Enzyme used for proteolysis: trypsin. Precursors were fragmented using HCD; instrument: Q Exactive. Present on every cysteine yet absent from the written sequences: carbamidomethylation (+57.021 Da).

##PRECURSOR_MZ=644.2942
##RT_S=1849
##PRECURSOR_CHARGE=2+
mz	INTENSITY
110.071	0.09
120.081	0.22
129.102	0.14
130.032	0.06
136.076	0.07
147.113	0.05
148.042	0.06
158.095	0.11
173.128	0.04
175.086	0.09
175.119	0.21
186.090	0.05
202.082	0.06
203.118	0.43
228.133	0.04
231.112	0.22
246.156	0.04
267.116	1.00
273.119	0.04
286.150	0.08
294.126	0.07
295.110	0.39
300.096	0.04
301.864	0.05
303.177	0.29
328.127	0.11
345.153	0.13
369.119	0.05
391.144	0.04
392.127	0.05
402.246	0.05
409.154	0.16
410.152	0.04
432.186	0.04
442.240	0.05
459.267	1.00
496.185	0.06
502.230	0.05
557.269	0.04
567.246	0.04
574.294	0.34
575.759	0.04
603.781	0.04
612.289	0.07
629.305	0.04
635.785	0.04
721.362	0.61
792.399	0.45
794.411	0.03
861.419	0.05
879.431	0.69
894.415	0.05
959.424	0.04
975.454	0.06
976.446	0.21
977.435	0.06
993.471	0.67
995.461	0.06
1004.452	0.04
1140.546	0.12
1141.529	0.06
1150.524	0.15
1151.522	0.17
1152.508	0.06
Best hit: M(+15.99)FNSAFDGVGAR
Estimated confidence: almost certain, 99%
Lower-ranked matches: -
Elemental formula: C55H82N16O18S
Precursor error: +1.9 ppm
Intensity explained: 76%
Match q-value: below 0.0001
Stretches of unproven order: none
Fragment assignments: 120.081 immonium F | 158.095 y1-NH3 | 175.119 y1 | 202.082 int NS | 228.133 int VGA | 231.112 b2-CH4SO | 246.156 y2 | 267.116 a2 | 273.119 int NSA | 286.150 y3-NH3 | 295.110 b2 | 303.177 y3 | 345.153 b3-CH4SO | 391.144 b3-H2O | 392.127 b3-NH3 | 402.246 y4 | 409.154 b3 | 432.186 b4-CH4SO | 442.240 y5-NH3 | 459.267 y5 | 496.185 b4 | 557.269 y6-NH3 | 574.294 y6 | 612.289 precursor-CH4SO^2+ | 635.785 precursor-NH3^2+ | 721.362 y7 | 792.399 y8 | 861.419 y9-H2O | 879.431 y9 | 975.454 y10-H2O | 976.446 y10-NH3 | 993.471 y10 | 1140.546 y11